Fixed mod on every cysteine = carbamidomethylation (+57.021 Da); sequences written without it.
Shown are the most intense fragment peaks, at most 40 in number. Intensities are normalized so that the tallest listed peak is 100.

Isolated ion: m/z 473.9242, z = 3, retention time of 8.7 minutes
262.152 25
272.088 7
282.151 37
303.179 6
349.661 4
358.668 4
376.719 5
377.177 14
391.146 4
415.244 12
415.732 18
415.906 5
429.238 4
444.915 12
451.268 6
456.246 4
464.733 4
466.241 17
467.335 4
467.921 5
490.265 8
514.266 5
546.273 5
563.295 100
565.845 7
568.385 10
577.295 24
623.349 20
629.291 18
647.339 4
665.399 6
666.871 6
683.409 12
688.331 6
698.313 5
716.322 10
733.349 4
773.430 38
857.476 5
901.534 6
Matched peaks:
303.179 → y2
466.241 → y3
563.295 → y4
282.151 → y4^2
773.430 → y6
901.534 → y7
451.268 → y7^2
565.845 → y9^2
623.349 → y10^2
415.906 → y10^3
666.871 → y11^2
444.915 → y11^3
391.146 → b4
647.339 → b6
857.476 → b8
429.238 → b8^2
546.273 → y4-NH3
272.088 → b3-H2O
467.921 → parent-H2O^3
467.335 → internal-KKPL
Assignment: SSDTKKPLPYQR
Est. probability: 99%
Modifications: none
Formula: C62H102N18O20
Calculated monoisotopic mass: 1418.7518 Da
Matched intensity: 60%
From protein: Uridylate kinase (pyrH, Q1D1I1)
Residues: 2-13
Organism: Myxococcus xanthus
Precursor neutral mass: 1418.751 Da
Order not shown by the fragments: P7-L8, Q11-R12
Probable second peptide in the scan: IREDDSQSLDSR (3+), giving y2 262.152, y3 377.177, y4 490.265, b4 514.266, y5 577.295, b5 629.291, b6 716.322

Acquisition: Material from Myxococcus xanthus DK 1622 was analysed. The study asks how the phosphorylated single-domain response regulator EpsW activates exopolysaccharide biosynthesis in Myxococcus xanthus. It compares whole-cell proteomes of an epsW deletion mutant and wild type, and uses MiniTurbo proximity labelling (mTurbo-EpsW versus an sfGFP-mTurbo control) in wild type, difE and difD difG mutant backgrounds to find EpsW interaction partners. The sample: strain: DK1622 background; material: cells. Enzyme: trypsin. Peptides were fragmented with HCD and the spectra were recorded on Orbitrap Exploris 480.